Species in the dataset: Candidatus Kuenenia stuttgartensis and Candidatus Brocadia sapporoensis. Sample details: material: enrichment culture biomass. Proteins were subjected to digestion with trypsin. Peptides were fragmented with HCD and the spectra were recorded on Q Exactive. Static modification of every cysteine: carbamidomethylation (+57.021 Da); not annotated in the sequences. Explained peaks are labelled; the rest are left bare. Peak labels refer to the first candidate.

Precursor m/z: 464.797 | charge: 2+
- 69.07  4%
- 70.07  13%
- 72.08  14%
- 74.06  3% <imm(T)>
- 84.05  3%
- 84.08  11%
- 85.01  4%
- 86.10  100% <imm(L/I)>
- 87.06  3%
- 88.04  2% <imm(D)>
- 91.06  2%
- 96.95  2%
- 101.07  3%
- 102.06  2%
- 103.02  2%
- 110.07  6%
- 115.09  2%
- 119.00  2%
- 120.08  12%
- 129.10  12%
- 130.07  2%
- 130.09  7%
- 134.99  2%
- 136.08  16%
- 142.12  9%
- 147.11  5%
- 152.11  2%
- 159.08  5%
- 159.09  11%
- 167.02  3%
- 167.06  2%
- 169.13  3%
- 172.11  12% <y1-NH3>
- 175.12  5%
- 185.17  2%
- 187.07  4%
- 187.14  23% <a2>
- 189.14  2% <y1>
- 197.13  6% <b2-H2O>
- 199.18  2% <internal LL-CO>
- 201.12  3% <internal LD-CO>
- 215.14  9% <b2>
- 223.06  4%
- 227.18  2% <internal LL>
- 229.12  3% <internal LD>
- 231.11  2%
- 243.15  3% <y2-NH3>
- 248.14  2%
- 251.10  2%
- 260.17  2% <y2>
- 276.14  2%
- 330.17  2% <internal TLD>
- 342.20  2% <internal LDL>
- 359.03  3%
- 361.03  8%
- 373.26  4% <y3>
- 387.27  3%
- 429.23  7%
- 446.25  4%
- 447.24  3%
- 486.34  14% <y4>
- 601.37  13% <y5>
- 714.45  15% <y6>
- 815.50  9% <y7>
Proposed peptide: ITLDLLAR[Methyl]
Confidence in the match: probable
Competing matches: -
Modified residues: methylation on R8 | Elemental formula: C42H77N11O12 | Theoretical neutral mass: 927.5753 Da | Protein: Branched-chain-amino-acid aminotransferase (ilvE, Q1Q504) | Precursor neutral mass: 927.579 Da | Order not fixed by the main ion series: none